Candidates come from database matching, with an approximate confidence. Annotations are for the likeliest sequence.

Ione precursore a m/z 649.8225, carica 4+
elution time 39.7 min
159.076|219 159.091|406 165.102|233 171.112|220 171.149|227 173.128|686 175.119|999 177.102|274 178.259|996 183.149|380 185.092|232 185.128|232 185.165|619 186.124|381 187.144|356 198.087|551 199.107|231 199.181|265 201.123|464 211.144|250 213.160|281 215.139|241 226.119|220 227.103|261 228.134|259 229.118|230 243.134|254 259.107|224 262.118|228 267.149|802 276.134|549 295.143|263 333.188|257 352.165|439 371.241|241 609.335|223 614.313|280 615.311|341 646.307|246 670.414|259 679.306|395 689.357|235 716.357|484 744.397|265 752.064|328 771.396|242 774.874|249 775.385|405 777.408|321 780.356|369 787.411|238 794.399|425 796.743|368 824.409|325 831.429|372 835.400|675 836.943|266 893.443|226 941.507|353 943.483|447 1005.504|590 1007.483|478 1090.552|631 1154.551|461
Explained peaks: y1 = 175.12; y5 = 679.31; y6 = 780.36; y7 = 893.44; y8 = 1007.48; y9 = 1154.55; y10++ = 646.31; y13++ = 774.87; y14++ = 824.41; y19+++ = 775.39; y20+++ = 794.40; y3-CH4SO = 371.24; y5-CH4SO = 615.31; y6-CH4SO = 716.36; y8-CH4SO = 943.48; y9-CH4SO = 1090.55; y10-CH4SO++ = 614.31; b3-H2O = 198.09; b5-H2O = 352.17; int AGP = 226.12
Peptide candidates:
1. GSAGPM[+15.9949]RLYVGSLHFNITEDM[+15.9949]LR	0.99
Elemental formula: C112H178N32O35S2
Calculated mass: 2595.2574 Da
Explained intensity: 35%
Bonds covered: 11 of 22
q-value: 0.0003
From protein: RNA-binding protein 39 (RBM39, Q14498)
Protein positions: 245-267
Organism: Homo sapiens
Order not shown by the fragments: G1-A3, P5-Y9, G11-L13, E19-L22

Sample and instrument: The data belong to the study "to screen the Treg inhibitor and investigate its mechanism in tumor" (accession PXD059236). Species of origin: Homo sapiens. Conditions of this sample: strain: HEK293T expressing RUNX1-Clu-Myc; genotype: overexpression of RUNX1-Clu-Myc; treatment: MG132 then Lanatoside C; dose: MG132 5 µM; time: MG132 1 h, then Lanatoside C 6 h. Digestion enzyme: trypsin. Spectra from Orbitrap Fusion Lumos, fragmentation method HCD.